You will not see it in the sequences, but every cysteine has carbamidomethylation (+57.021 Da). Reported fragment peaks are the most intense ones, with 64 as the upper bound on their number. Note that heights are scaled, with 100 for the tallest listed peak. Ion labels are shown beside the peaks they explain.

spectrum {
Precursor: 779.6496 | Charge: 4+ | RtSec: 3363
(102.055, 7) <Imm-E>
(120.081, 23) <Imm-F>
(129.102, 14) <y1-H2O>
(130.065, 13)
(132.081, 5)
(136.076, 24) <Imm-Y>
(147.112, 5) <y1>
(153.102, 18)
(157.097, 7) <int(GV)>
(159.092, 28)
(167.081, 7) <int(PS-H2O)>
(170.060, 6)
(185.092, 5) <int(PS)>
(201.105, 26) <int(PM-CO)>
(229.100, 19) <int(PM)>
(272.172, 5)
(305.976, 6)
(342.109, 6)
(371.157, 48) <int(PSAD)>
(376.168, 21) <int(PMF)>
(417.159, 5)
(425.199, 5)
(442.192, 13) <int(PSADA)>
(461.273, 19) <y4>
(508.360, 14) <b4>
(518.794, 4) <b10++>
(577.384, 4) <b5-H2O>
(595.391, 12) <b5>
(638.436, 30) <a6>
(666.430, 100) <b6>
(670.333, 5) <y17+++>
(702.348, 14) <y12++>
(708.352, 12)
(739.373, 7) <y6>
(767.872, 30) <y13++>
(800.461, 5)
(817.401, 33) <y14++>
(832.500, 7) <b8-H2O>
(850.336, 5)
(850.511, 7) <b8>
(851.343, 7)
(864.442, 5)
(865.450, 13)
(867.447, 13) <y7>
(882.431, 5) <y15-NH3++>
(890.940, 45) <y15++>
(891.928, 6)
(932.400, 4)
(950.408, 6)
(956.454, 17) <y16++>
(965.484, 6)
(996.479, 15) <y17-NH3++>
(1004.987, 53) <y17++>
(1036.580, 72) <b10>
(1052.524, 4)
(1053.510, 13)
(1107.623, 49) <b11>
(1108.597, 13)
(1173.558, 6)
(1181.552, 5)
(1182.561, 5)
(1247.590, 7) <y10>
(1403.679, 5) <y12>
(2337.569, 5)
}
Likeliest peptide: [+26.0157]-RVIISAPSADAPMFVMGVNHEKYDNSLK
Chance of being right: 60%
Competing matches: other (40%)

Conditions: Sampled organism(s): Homo sapiens. Experimental condition: run type: fraction series; material: kidney cortex biopsy, pooled; fraction: gel slice 16. The digestion used trypsin. The data come from Q Exactive HF.